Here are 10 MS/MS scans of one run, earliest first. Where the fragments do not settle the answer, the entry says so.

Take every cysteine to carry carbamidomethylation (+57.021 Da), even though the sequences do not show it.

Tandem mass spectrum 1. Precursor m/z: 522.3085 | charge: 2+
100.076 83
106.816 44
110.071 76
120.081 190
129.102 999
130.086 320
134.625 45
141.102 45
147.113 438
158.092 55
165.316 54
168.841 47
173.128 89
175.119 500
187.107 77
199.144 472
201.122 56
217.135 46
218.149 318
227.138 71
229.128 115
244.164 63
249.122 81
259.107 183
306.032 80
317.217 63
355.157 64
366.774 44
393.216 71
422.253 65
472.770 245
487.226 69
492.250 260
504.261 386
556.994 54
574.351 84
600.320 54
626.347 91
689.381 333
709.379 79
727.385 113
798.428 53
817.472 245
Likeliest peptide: [Delta:H(2)C(2)]-VTKDGVTVAK (prob. 0.50)
Neutral mass: 1042.602 Da
What each peak is: y1-H2O 129.102 | y1-NH3 130.086 | y1 147.113 | a2 199.144 | y2-NH3 201.122 | y2 218.149 | b2 227.138 | y3 317.217 | y6 574.351 | b6 626.347 | y7 689.381 | b7-H2O 709.379 | b7 727.385 | y8 817.472

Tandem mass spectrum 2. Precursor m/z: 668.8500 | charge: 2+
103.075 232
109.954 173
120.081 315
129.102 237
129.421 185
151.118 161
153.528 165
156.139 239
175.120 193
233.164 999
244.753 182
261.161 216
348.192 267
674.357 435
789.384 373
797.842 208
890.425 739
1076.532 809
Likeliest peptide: IFSVTN[Deamidated]GGQERK (prob. 0.90)
PTMs: deamidation on N6; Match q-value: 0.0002; Neutral mass: 1335.685 Da
What each peak is: imm F 120.081 | y1-H2O 129.102 | a2 233.164 | b2 261.161 | b3 348.192 | y6 674.357 | y7 789.384 | y8 890.425 | y10 1076.532

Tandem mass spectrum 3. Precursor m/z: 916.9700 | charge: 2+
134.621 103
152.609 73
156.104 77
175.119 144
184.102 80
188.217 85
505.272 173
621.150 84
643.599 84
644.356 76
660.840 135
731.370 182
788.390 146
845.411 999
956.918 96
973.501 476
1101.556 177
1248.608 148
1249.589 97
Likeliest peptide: GLLNDAFQKGGPEGATTR selected as M+1 (prob. 0.85)
PTMs: none; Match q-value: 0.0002; Neutral mass: 1831.925 Da (M+1 peak)
What each peak is: y1 175.119 | y5 505.272 | b7 731.370 | y8 788.390 | y9 845.411 | y10 973.501 | b11 1101.556 | y12 1248.608

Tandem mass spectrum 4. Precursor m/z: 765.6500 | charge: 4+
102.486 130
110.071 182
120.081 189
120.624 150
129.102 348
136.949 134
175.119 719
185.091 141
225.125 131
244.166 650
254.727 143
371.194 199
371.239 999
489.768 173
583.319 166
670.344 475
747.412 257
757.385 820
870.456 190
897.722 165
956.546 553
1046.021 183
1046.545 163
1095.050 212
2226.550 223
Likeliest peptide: IGPSEVEN[Deamidated]ALM[Oxidation]KHPAVVETAVISSPDPVR (prob. 0.65); or IGPSEVENALM[Oxidation]KHPAVVETAVISSPDPVR selected as M+1 (prob. 0.20)
Either deamidation, or the instrument picked a heavier isotope.
Neutral mass: 3058.571 Da
What each peak is (best match): imm H 110.071 | y1 175.119 | PS internal 185.091 | y3 371.239 | b6 583.319 | y6 670.344 | y7 757.385 | y8 870.456 | b20 2+ 1046.021

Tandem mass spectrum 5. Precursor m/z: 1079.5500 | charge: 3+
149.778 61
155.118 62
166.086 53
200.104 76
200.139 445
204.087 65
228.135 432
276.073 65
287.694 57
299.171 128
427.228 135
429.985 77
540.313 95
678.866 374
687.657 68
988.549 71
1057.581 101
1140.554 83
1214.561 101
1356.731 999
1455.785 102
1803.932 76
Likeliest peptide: NIAQIAVVM[Oxidation]GSCTAGGAYVPAMADENIIVRK selected as M+1 (prob. 0.90)
PTMs: oxidation on M9; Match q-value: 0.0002; Neutral mass: 3235.628 Da (M+1 peak)
What each peak is: AQ internal 200.104 | a2 200.139 | b2 228.135 | b3 299.171 | b4 427.228 | b5 540.313 | y12 2+ 678.866 | y9 1057.581 | y22 2+ 1140.554 | y12 1356.731 | y13 1455.785 | y17 1803.932

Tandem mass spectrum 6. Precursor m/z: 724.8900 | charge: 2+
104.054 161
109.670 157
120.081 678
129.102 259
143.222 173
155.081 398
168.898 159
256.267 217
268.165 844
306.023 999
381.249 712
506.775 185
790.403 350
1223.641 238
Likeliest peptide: [Delta:H(2)C(2)]-AGLIFMPGTIQM[Oxidation]K (prob. 0.30); or [Delta:H(2)C(2)]-AGLIFMP[Oxidation]GTIQMK (prob. 0.10)
The doubt is over which residue is modified.
Neutral mass: 1447.765 Da
What each peak is (best match): imm M 104.054 | imm F 120.081 | y1-H2O 129.102 | b2 155.081 | b3 268.165 | b4 381.249 | y7 790.403

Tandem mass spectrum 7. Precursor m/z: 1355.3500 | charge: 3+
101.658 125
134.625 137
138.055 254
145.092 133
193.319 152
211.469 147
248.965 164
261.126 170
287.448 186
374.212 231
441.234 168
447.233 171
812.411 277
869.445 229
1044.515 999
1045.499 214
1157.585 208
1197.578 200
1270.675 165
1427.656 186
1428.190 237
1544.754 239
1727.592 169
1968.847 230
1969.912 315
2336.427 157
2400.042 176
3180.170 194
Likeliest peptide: M[Oxidation]LLQQDLSSYKFPHLQNCVTVGESLLPETLENWR selected as M+2 (prob. 0.50); or M[Oxidation]LLQQDLSSYKFPHLQN[Deamidated]CVTVGESLLPETLENWR selected as M+1 (prob. 0.05)
Either deamidation, or the instrument picked a heavier isotope.
Neutral mass: 4063.028 Da (M+2 peak)
What each peak is (best match): b2 261.126 | b3 374.212 | LPET internal 441.234 | y8 1044.515 | y9 1157.585 | y10 1270.675

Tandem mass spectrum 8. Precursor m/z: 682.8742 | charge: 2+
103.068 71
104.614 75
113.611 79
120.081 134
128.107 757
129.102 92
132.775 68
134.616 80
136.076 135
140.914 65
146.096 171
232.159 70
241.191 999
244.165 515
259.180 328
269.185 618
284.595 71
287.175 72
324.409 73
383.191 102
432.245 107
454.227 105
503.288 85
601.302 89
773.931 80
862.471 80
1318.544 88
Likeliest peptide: [Acetyl]-LLYAFAEATVPK (prob. 0.35)
Neutral mass: 1363.734 Da
What each peak is: imm F 120.081 | a1 128.107 | y1-H2O 129.102 | imm Y 136.076 | a2 241.191 | y2 244.165 | b2 269.185 | b3 432.245 | b4 503.288 | y8 862.471

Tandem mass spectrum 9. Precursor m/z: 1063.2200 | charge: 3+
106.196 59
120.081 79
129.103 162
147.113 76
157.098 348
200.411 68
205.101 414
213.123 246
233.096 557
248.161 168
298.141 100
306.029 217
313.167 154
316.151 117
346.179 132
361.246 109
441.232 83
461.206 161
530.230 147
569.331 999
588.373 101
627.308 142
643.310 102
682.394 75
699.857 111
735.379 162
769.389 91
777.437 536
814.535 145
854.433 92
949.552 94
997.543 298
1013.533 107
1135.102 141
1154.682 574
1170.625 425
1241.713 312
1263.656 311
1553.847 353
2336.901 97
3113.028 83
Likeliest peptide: TMLDSLWAAGQELQAW[Oxidation]KSPGADLLQVLTK selected as M+1 (prob. 0.90)
PTMs: oxidation on W16; Neutral mass: 3186.638 Da (M+1 peak)
What each peak is: y1-H2O 129.103 | y1 147.113 | a2 205.101 | b2 233.096 | y2 248.161 | LDS-H2O internal 298.141 | LDS internal 316.151 | b3 346.179 | y3 361.246 | b4 461.206 | b5-H2O 530.230 | y11-NH3 2+ 569.331 | y5 588.373 | b6-H2O 643.310 | y14-H2O 2+ 777.437 | y7 814.535 | y21 2+ 1135.102 | y11 1154.682 | y22 2+ 1170.625 | y12 1241.713 | y23 2+ 1263.656

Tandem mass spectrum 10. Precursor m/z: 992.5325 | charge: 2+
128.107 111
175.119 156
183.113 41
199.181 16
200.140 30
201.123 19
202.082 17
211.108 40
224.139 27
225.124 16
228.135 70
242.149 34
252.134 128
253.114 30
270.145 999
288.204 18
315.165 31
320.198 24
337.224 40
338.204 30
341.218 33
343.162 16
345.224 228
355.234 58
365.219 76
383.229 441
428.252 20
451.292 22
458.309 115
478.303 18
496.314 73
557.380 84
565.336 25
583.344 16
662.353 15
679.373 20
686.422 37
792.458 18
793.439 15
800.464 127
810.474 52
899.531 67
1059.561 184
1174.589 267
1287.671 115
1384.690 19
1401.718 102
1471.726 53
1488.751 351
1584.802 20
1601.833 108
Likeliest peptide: [Acetyl]-LNIISNLDCVNEVIGIR (prob. 0.55)
Neutral mass: 1983.050 Da
What each peak is: a1 128.107 | y1 175.119 | IS-H2O internal 183.113 | NI-CO internal 200.140 | IS internal 201.123 | SN internal 202.082 | NI internal 228.135 | a2 242.149 | b2-H2O 252.134 | b2 270.145 | y2 288.204 | ISN internal 315.165 | NII internal 341.218 | NLD internal 343.162 | y3 345.224 | a3 355.234 | b3-H2O 365.219 | b3 383.229 | NIIS internal 428.252 | y4 458.309 | b4-H2O 478.303 | b4 496.314 | y5 557.380 | b5-H2O 565.336 | b5 583.344 | b6-H2O 679.373 | y6 686.422 | b7-H2O 792.458 | b7-NH3 793.439 | y7 800.464 | b7 810.474 | y8 899.531 | y9 1059.561 | y10 1174.589 | y11 1287.671 | y12-NH3 1384.690 | y12 1401.718 | y13-NH3 1471.726 | y13 1488.751 | y14-NH3 1584.802 | y14 1601.833

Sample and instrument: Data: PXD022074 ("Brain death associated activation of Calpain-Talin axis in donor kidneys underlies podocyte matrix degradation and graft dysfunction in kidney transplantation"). Sample organism: Homo sapiens. The study asks whether proteolytic degradation of podocyte cytoskeletal proteins in kidneys donated after brain death relates to post-transplant graft dysfunction. Pooled donor kidney biopsies from suboptimal and good outcome groups were separated by SDS-PAGE, and gel lanes were cut into slices for protein topography and migration analysis (PROTOMAP). Each pool was run in two aliquot lanes. Experimental condition: run type: fraction series; material: kidney cortex biopsy, pooled; fraction: gel slice 12. The peptides come from proteins digested with trypsin. Measured on Q Exactive HF.